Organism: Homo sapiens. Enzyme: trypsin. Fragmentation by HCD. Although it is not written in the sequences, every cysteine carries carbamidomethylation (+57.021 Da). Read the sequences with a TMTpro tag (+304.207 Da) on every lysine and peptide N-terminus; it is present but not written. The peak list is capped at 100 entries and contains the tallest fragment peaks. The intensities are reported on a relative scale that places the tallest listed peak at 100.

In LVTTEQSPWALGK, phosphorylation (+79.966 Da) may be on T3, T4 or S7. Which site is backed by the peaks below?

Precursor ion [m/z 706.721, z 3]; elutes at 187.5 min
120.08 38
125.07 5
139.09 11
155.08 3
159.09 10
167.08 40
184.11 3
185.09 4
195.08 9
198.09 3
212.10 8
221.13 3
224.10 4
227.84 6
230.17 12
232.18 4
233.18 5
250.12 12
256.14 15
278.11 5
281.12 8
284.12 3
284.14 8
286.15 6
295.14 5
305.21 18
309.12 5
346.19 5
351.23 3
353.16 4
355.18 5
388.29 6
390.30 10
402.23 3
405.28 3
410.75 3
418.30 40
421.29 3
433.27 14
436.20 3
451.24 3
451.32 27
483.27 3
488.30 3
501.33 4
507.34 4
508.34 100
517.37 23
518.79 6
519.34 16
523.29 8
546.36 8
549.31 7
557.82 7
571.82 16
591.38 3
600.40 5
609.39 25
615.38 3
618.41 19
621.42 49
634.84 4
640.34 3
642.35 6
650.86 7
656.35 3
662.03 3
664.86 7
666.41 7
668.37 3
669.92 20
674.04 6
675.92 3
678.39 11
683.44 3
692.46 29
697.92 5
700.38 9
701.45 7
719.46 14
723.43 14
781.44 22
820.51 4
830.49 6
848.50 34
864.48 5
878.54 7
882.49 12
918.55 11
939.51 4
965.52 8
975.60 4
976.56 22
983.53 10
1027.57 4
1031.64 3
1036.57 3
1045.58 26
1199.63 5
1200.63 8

Modification site S7, peptide LVTTEQS[Phospho]PWALGK. On the basis of b4 at 719.46, b5 at 848.50 and b6 at 976.56, the site that fits is S7, not T4. What is seen for b3 at 618.41, b5 at 848.50 and b6 at 976.56 fits S7 and does not fit T3.

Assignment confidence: near certain, 99%
Matched peaks: imm W (159.09); internal PW-CO (256.14); internal PW (284.14); intact tag (305.21); internal PWA (355.18); a1 (390.30); b1 (418.30); y1 (451.32); y6^2 (488.30); y2 (508.34); b2 (517.37); b3-H2O (600.40); b3 (618.41); y3 (621.42); y4 (692.46); b4-H2O (701.45); b4 (719.46); a5 (820.51); b5-H2O (830.49); b5 (848.50); y5 (878.54); y6 (975.60); b6 (976.56); b7-H3PO4 (1045.58)